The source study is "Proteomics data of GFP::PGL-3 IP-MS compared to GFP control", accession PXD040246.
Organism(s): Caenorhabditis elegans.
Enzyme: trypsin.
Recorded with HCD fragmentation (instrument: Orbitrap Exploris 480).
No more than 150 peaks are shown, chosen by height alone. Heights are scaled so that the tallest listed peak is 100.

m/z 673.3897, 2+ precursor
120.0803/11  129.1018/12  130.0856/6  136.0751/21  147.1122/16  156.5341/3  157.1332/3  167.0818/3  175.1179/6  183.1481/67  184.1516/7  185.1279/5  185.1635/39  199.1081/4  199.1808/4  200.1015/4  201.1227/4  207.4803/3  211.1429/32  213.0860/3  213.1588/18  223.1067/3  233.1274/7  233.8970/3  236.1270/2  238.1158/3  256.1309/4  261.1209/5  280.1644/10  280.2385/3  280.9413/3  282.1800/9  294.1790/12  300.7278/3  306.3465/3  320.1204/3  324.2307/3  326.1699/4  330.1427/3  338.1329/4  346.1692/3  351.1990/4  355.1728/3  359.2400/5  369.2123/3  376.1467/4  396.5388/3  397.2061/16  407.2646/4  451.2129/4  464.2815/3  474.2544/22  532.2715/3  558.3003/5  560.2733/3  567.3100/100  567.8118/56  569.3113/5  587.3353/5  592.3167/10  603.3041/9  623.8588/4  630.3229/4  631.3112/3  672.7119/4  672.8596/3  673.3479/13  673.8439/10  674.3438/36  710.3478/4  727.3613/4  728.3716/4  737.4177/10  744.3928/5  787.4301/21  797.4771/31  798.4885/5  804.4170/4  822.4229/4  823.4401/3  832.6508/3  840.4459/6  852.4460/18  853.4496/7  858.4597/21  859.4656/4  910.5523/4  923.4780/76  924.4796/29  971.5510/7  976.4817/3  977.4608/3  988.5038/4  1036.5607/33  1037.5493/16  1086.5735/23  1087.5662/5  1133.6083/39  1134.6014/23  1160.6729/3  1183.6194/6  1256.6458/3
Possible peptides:
1) VLPLADQTTLFK, 99%
Formula: C63H104N14O18; Monoisotopic mass: 1344.7653 Da; Bond coverage: 10 of 11; Observed mass: 1344.765 Da; Order not fixed by the main ion series: none
Interpreted peaks: 120.08 F immonium, 129.10 y1-18, 130.09 y1-17, 147.11 y1, 157.13 internal LA-28, 183.15 internal LP-28, 184.15 internal LP-28 13C, 185.13 internal LA, 185.16 a2, 211.14 internal LP, 213.16 b2, 282.18 internal PLA, 294.18 y2, 369.21 y6^2, 397.21 internal PLAD, 407.26 y3, 558.30 y10-18^2, 567.31 y10^2, 567.81 y10^2 13C, 623.86 y11^2, 737.42 b7, 852.45 y7, 853.45 y7 13C, 923.48 y8, 924.48 y8 13C, 1036.56 y9, 1133.61 y10